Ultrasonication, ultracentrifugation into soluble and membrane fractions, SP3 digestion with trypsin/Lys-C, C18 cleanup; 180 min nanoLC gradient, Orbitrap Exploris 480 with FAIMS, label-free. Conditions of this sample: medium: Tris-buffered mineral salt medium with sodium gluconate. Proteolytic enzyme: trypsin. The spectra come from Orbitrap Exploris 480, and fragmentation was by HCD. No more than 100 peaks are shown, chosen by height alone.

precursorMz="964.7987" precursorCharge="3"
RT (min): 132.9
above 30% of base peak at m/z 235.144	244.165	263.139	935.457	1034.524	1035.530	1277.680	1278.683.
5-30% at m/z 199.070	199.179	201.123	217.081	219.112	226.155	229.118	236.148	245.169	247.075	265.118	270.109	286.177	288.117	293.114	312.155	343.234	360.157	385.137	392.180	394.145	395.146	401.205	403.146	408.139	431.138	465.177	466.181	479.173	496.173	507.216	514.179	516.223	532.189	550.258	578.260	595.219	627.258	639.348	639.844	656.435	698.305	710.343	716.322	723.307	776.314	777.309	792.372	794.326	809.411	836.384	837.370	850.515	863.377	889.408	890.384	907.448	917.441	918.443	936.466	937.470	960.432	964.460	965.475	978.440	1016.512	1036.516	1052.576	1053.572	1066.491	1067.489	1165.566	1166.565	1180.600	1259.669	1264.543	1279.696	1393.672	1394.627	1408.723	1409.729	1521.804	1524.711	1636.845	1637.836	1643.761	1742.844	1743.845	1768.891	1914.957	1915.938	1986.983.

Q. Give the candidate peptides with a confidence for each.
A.
1) VYEDADTIAFMDIMPQSDGHTLVVPK 0.99

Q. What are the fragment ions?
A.
199.07	int. DT-H2O
201.12	int. DI-CO
217.08	int. DT
219.11	int. AF
226.16	y2-H2O
229.12	int. DI
235.14	a2
236.15	a2 13C
244.17	y2
245.17	y2 13C
247.08	int. MD
263.14	b2
265.12	int. YE-CO
270.11	int. ADT-H2O
286.18	int. TIA
288.12	int. ADT
293.11	int. YE
343.23	y3
360.16	int. MDI
392.18	b3
394.15	int. FMD
395.15	int. FMD 13C
401.21	int. ADTI
403.15	int. DADT
408.14	int. YED
431.14	int. EDAD
465.18	int. AFMD
466.18	int. AFMD 13C
507.22	b4
639.35	y12²⁺
639.84	y12²⁺ 13C
656.44	y6
776.31	b7-H2O
794.33	b7
850.52	y8
889.41	b8-H2O
960.43	b9-H2O
978.44	b9
1052.58	y10
1053.57	y10 13C
1259.67	y12-H2O
1277.68	y12
1278.68	y12 13C
1279.70	y12 13C2
1408.72	y13
1409.73	y13 13C
1521.80	y14
1636.85	y15
1637.84	y15 13C
1914.96	y17